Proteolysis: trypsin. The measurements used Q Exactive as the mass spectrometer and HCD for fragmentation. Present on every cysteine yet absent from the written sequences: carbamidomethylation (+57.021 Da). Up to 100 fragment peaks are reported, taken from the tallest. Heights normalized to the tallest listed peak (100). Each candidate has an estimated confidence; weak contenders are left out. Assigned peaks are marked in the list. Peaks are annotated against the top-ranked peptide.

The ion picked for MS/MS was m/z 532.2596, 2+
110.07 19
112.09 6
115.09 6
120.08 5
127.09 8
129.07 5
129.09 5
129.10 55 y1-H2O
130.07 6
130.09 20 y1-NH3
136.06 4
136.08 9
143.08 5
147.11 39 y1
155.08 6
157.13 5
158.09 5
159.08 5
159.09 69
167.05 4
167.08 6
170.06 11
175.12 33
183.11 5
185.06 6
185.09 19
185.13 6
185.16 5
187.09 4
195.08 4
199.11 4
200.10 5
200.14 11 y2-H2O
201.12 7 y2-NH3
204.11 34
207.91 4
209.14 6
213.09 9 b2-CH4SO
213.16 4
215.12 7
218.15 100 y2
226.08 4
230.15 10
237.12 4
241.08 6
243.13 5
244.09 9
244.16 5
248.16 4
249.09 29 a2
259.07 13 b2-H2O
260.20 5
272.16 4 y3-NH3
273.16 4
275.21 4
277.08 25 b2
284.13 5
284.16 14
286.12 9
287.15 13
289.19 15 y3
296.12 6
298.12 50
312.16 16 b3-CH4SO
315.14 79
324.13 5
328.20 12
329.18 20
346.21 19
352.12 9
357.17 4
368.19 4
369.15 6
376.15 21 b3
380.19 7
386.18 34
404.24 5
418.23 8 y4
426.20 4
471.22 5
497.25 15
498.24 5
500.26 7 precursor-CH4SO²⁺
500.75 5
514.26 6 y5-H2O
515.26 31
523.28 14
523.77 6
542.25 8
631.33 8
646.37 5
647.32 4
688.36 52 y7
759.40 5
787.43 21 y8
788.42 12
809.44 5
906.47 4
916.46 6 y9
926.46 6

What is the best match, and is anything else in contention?
M[Oxidation]EVGVNEAAK 99%

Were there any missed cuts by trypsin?
None were missed.

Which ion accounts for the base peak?
m/z 218.15 corresponds to y2, i.e. the last 2 residues (AK), charge 1+.